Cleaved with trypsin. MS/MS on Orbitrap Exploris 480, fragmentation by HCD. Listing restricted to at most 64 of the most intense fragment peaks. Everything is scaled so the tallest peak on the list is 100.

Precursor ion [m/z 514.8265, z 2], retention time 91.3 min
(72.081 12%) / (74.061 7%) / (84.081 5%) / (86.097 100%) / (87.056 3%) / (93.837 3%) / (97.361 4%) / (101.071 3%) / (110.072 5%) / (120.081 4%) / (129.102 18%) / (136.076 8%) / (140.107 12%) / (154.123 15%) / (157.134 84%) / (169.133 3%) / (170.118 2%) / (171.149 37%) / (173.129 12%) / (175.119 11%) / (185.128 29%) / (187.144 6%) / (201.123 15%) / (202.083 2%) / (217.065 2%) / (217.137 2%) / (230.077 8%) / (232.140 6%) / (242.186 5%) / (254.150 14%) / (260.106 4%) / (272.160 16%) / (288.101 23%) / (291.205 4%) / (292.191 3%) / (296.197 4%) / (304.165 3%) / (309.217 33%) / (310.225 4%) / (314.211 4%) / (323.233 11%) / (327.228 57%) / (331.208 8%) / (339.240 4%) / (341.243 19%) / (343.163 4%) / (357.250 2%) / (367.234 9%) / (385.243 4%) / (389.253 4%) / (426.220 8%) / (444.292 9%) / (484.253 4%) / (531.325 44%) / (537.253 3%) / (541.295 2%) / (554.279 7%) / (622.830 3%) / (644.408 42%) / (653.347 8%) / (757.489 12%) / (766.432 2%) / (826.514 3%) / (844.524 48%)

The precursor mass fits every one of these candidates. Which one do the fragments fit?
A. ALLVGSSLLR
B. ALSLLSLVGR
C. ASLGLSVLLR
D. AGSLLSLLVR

B - ALSLLSLVGR.

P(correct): 99%
Fragment matches:
175.119: y1
232.140: y2
331.208: y3
444.292: y4
531.325: y5
644.408: y6
757.489: y7
844.524: y8
185.128: b2
272.160: b3
385.243: b4
826.514: y8-H2O
254.150: b3-H2O
367.234: b4-H2O
157.134: a2
357.250: a4
173.129: internal LS-CO
201.123: internal LS
72.081: imm(V)
86.097: imm(L/I)